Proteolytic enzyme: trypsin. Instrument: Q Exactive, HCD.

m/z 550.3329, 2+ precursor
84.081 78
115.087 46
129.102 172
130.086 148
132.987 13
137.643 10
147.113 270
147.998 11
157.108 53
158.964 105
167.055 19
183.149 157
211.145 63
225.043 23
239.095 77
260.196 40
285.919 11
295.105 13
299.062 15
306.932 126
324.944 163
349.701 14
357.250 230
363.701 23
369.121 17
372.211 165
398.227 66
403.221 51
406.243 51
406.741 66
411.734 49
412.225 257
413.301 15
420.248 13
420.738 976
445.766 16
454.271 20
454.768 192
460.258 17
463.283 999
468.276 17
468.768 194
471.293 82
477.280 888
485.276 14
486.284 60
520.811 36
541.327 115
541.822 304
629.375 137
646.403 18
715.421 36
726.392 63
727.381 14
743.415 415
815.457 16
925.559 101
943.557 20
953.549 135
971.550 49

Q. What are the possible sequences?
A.
#1 RKKSENPIK (99%)

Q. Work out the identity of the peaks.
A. y1 +K 147.11, y2 +I 260.20, y3 +P 357.25, y4 +N 471.29, y7 +KSE 815.46, y8 +K 943.56, b3 +RKK 413.30, b5 +SE 629.38, b6 +N 743.42, b6++ 372.21, b7++ +P 420.74, b8 +I 953.55, b8++ 477.28, y1-H2O 129.10, y1-NH3 130.09, b6-NH3 726.39, b6-NH3++ 363.70, b7-H2O++ 411.73, b7-NH3++ 412.23, b8-H2O++ 468.28, b8-NH3++ 468.77, a6 715.42, a8 925.56, p-H2O++ 541.33, p-NH3++ 541.82, int PI-CO 183.15, int PI 211.15, imm(K-NH3) 84.08